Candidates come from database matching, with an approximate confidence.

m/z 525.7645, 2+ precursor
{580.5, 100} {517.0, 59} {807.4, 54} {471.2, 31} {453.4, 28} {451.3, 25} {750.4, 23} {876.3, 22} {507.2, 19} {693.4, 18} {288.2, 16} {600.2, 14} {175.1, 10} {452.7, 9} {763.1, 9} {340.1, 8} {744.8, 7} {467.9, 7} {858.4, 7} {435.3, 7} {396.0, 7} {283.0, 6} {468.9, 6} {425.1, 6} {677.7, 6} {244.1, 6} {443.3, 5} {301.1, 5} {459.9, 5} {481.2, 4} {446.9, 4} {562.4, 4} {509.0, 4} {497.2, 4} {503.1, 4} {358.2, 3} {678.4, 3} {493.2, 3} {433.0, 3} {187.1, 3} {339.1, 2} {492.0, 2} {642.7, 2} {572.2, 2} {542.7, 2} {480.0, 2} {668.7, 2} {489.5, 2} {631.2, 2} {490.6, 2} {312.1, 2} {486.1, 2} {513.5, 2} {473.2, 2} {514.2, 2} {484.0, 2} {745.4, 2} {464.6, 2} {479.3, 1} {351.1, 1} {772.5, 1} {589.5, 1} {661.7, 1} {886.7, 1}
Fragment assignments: {"580.5": "y4", "517.0": "precursor-H2O(2+)", "807.4": "y7", "471.2": "b6", "451.3": "y3", "750.4": "y6", "876.3": "b9", "693.4": "y5", "288.2": "y2", "600.2": "b7", "175.1": "y1", "340.1": "b5-H2O", "858.4": "b9-H2O", "283.0": "b4-H2O", "244.1": "b3", "301.1": "b4", "497.2": "y9(2+)", "358.2": "b5"}
ID: GGEGGIEYIR
Confidence: very strong, 99%
Precursor mass error: +0.3 ppm
Intensity explained: 67%
Backbone bonds with an ion: 8 of 9
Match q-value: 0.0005
Source protein: Major ampullate spidroin 3C variant 1 (MaSp3C1, A0A8X6USJ2)
Stretches of unproven order: G2-E3

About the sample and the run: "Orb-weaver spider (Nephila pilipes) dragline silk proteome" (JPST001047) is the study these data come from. Species: Nephila pilipes. Recorded for this sample: material: dragline silk. Proteins were subjected to digestion with trypsin. The instrument was LTQ Orbitrap. MS2 resolution: low (0.5 m/z tolerance).